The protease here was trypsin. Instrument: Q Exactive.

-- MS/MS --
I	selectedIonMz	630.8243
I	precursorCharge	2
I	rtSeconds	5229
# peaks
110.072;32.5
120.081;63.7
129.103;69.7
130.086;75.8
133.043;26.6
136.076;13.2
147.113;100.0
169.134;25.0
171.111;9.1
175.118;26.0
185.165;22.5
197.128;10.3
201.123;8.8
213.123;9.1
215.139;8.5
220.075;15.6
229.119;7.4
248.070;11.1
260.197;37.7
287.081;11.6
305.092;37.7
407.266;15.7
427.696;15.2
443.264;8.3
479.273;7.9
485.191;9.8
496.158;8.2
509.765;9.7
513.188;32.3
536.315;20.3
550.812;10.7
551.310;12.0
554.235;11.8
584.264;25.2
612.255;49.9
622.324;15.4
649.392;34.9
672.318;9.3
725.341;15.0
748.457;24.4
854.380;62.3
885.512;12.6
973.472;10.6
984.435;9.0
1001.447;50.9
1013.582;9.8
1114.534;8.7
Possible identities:
1. C[Carbamidomethyl]SGAHVLEFLK [toss-up]
2. C[Carbamidomethyl]SGAHVIEFLK [toss-up]
These differ only by I and L, which have the same mass.
Neutral mass: 1259.634 Da
Fragment annotation (best match): 147.113 is y(1), 260.197 is y(2), 407.266 is y(3), 536.315 is y(4), 649.392 is y(5), 748.457 is y(6), 885.512 is y(7), 443.264 is y(7) 2+, 1013.582 is y(9), 550.812 is y(10) 2+, 248.070 is b(2), 305.092 is b(3), 513.188 is b(5), 612.255 is b(6), 725.341 is b(7), 854.380 is b(8), 427.696 is b(8) 2+, 1001.447 is b(9), 1114.534 is b(10), 129.103 is y(1)-H2O, 130.086 is y(1)-NH3, 287.081 is b(3)-H2O, 133.043 is a(1), 220.075 is a(2), 485.191 is a(5), 584.264 is a(6), 110.072 is Imm-H, 120.081 is Imm-F, 551.310 is y(10) 2+ 13C